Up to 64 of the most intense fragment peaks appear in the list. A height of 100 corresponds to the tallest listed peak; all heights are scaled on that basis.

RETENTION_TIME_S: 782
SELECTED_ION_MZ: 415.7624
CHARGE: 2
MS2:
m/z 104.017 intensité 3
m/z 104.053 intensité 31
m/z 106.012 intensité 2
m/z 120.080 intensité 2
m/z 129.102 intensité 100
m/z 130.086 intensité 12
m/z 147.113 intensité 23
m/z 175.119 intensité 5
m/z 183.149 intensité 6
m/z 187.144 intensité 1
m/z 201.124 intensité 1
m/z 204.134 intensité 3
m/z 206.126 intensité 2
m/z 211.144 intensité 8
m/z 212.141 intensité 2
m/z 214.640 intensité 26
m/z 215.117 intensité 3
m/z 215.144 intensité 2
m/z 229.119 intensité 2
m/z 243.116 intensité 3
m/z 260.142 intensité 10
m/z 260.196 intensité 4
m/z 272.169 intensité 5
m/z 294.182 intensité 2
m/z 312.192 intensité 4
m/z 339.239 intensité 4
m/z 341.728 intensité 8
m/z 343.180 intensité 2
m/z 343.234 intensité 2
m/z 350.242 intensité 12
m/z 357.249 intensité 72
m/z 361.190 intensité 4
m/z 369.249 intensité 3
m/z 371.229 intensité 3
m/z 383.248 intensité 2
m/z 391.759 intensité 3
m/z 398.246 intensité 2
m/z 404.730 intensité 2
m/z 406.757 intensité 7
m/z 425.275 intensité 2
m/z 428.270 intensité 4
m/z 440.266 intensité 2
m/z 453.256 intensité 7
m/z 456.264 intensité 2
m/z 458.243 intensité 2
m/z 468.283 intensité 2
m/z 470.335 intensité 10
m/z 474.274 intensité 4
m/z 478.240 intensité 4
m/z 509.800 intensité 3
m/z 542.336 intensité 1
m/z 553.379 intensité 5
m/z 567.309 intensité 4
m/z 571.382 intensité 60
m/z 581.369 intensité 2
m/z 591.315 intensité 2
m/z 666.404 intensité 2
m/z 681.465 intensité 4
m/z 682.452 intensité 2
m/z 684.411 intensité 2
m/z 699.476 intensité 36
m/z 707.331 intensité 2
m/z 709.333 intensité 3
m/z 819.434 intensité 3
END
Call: MKTLPLK
Confidence in the match: confident, 99%
Mods: none; Monoisotopic mass: 829.5095 Da; Precursor error: +0.8 ppm; Cleavages seen: 6 of 6; Protein match: Glycosyl hydrolase (Amuc_1120, B2UR61); Observed mass: 829.510 Da; Order not shown by the fragments: none
Fragment assignments: y1 at 147.113, y2 at 260.196, y3 at 357.249, y4 at 470.335, y5 at 571.382, y6 at 699.476, y6(2+) at 350.242, b2 at 260.142, b3 at 361.190, b4 at 474.274, b6 at 684.411, y1-18 at 129.102, y1-17 at 130.086, y3-18 at 339.239, y6-18 at 681.465, y6-17 at 682.452, y6-17(2+) at 341.728, b2-17 at 243.116, b3-18 at 343.180, b4-18 at 456.264, b6-18 at 666.404, p-18(2+) at 406.757, internal LP-28 at 183.149, internal LP at 211.144, internal TLP-18 at 294.182, internal TLP at 312.192, internal KTL at 343.234, internal TLPL at 425.275, immonium M at 104.053

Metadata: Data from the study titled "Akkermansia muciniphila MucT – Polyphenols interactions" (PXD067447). Sample: Akkermansia muciniphila ATCC BAA-835. Conditions of this sample: strain: MucT (ATCC BAA-835); material: cells; medium: basal medium; treatment: vehicle control; time: 12 h. Proteins were cut into peptides with trypsin. Fragmentation by HCD; spectra measured on Orbitrap Exploris 480.